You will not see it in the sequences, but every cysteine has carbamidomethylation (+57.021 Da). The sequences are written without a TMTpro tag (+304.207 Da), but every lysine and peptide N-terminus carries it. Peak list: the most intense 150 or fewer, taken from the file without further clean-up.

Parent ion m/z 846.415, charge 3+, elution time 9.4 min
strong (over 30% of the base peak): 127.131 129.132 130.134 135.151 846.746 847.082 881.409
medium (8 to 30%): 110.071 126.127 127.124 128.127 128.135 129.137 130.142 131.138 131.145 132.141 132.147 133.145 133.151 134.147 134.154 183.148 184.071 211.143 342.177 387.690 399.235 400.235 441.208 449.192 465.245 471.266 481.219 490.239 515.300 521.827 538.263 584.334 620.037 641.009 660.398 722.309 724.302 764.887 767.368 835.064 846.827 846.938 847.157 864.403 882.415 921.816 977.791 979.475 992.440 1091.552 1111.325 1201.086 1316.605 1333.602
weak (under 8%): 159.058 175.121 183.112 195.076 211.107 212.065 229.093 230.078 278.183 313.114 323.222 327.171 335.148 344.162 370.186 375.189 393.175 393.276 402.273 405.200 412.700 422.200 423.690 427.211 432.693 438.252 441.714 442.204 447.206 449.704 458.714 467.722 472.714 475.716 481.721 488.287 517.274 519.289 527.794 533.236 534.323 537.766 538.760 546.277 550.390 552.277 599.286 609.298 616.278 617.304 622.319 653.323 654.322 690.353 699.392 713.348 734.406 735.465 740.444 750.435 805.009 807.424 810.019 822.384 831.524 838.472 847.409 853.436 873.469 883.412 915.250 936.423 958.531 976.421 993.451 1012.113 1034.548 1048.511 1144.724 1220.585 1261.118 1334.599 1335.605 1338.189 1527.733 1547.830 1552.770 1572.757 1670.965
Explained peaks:
y1: 175.121
y2: 335.148
y3: 449.192
y5: 722.309
y8: 992.440
y11: 1333.602
b1: 465.245
b2: 552.277
b3: 653.323
b4: 767.368
b5: 881.409
b7: 1091.552
internal-LNN: 342.177
reporter ion: 126.127
reporter ion: 127.124
reporter ion: 127.131
reporter ion: 128.127
reporter ion: 128.135
reporter ion: 129.132
reporter ion: 129.137
reporter ion: 130.134
reporter ion: 130.142
reporter ion: 131.138
reporter ion: 131.145
reporter ion: 132.141
reporter ion: 132.147
reporter ion: 133.145
reporter ion: 133.151
reporter ion: 134.147
reporter ion: 134.154
reporter ion: 135.151
b5 iso1: 882.415
b5 iso2: 883.412
y8 iso1: 993.451
y11 iso1: 1334.599
y11 iso2: 1335.605
Suggested sequence: CSTNNPLLNNLGNVCINCR (prob. 0.99)
Modifications: only the fixed ones
Formula: C96[13C]7H174N32[15N]2O34S3
Cleavages seen: 12 of 18
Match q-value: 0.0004
Protein: Intraflagellar transport protein 122 homolog (IFT122, Q9HBG6)
Protein's organism: Homo sapiens

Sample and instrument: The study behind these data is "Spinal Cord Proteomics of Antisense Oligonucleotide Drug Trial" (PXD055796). The origin of the sample is Homo sapiens. Proteolytic enzyme: trypsin. The fragmentation method was HCD, and the measurements were made on Orbitrap Astral.